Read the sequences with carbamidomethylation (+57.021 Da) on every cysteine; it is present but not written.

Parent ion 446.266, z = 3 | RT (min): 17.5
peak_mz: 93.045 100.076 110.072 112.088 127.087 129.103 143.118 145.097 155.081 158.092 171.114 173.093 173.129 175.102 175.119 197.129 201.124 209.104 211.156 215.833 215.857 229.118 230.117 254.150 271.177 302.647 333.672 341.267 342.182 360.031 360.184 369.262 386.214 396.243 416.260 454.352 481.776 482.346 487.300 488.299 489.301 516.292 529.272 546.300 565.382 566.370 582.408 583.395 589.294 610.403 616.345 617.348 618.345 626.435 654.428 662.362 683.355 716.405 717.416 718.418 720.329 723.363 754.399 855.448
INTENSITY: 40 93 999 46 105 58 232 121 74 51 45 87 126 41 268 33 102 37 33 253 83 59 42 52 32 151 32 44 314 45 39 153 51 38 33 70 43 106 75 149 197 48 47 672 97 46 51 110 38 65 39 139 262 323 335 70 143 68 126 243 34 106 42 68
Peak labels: y(1) at 175.119 | y(5) at 546.300 | y(6) at 683.355 | y(6)++ at 342.182 | y(7) at 754.399 | y(8) at 855.448 | b(3) at 369.262 | b(4) at 482.346 | b(5) at 583.395 | b(6) at 654.428 | b(7)++ at 396.243 | b(9)++ at 481.776 | y(1)-NH3 at 158.092 | y(2)-NH3 at 271.177 | y(5)-NH3 at 529.272 | y(6)-NH3++ at 333.672 | b(5)-H2O at 565.382 | b(5)-NH3 at 566.370 | b(10)-H2O++ at 516.292 | a(3) at 341.267 | a(4) at 454.352 | a(6) at 626.435 | int. TA-CO at 145.097 | int. TA-H2O at 155.081 | int. TA at 173.093 | int. SL-CO at 173.129 | int. SL at 201.124 | int. AH at 209.104 | imm H at 110.072 | imm R-NH3 at 112.088
Plausible peptides:
* RVLITAHGNSLR	near certain
Elemental formula: C57H101N21O16
Matched intensity: 60%
Protein: phosphoglycerate mutase (2,3-diphosphoglycerate-dependent) (EmuJ_000799500, A0A068YDW9)
Position in protein: 179-190
Protein's organism: Echinococcus multilocularis
Precursor neutral mass: 1335.776 Da
Stretches of unproven order: R1-L3, G8-N9, S10-L11

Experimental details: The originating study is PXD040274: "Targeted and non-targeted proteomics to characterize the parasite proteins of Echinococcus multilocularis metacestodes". This one is from Echinococcus multilocularis. Sample conditions: material: metacestode vesicle tissue; method: nanoLC C18, Q Exactive, data-dependent label-free. Protease for the digest: trypsin. Precursor fragmentation: HCD.